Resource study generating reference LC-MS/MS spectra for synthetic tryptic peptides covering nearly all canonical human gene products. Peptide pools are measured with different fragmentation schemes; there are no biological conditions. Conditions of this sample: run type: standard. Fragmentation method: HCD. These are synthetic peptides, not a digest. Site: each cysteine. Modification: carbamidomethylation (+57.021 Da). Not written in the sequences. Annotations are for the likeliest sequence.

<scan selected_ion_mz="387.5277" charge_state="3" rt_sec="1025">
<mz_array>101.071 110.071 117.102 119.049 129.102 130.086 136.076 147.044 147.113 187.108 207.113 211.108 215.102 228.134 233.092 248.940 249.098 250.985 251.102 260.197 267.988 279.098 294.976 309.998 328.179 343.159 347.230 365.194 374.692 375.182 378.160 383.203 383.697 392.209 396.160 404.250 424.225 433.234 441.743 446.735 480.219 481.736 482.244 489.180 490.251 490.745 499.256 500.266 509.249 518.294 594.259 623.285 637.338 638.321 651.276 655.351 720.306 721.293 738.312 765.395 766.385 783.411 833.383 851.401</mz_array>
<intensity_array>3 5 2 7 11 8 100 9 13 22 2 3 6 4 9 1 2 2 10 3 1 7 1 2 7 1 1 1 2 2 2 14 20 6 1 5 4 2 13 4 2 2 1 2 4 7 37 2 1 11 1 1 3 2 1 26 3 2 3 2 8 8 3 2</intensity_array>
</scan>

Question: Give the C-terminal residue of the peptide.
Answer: That is lysine (K).

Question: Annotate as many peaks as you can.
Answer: 101.071 imm(Q) | 110.071 imm(H) | 129.102 y1-H2O+ | 130.086 y1-NH3+ | 136.076 imm(Y) | 147.113 y1+ | 187.108 internal DV-CO | 215.102 internal DV | 228.134 internal VQ | 251.102 a2+ | 260.197 y2+ | 279.098 b2+ | 328.179 y6++ | 343.159 internal DVQ | 347.230 y3+ | 365.194 internal VQH | 383.203 y7-H2O++ | 383.697 y7-NH3++ | 392.209 y7++ | 396.160 internal HNGS | 404.250 y4+ | 433.234 y8-NH3++ | 441.743 y8++ | 480.219 internal DVQH | 490.251 y9-H2O++ | 490.745 y9-NH3++ | 499.256 y9++ | 518.294 y5+ | 637.338 y6-H2O+ | 638.321 y6-NH3+ | 655.351 y6+ | 765.395 y7-H2O+ | 766.385 y7-NH3+ | 783.411 y7+

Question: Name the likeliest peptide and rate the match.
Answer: YDVQHNGSLK 0.99